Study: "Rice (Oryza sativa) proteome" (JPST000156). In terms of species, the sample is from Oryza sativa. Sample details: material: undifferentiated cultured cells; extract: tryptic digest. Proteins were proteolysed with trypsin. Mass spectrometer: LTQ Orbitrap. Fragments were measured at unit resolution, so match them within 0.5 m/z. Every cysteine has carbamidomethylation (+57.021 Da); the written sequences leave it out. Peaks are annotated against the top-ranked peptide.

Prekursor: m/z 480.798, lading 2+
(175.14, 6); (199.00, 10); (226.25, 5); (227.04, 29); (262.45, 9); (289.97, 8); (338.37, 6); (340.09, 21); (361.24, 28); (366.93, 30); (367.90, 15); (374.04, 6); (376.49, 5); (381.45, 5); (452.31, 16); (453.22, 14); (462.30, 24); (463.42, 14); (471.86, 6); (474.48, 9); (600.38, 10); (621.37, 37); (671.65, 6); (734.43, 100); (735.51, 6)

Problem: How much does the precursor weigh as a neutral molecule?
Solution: 959.581 Da, i.e. (m/z − 1.00728) × 2.

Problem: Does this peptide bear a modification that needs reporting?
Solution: Nope.

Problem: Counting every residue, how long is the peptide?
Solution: The peptide has 8 residues.

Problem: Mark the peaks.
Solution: 175.14 = y1 | 199.00 = a2 | 227.04 = b2 | 289.97 = y2 | 340.09 = b3 | 361.24 = y3 | 471.86 = precursor-18^2+ | 474.48 = y4 | 600.38 = b5 | 621.37 = y5 | 671.65 = b6 | 734.43 = y6 | 735.51 = y6 13C

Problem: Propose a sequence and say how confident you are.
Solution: LLLFLADR
Confidence in the match: 99%

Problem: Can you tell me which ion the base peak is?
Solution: It is y6 at m/z 734.43: the last 6 residues (LFLADR), charge 1+.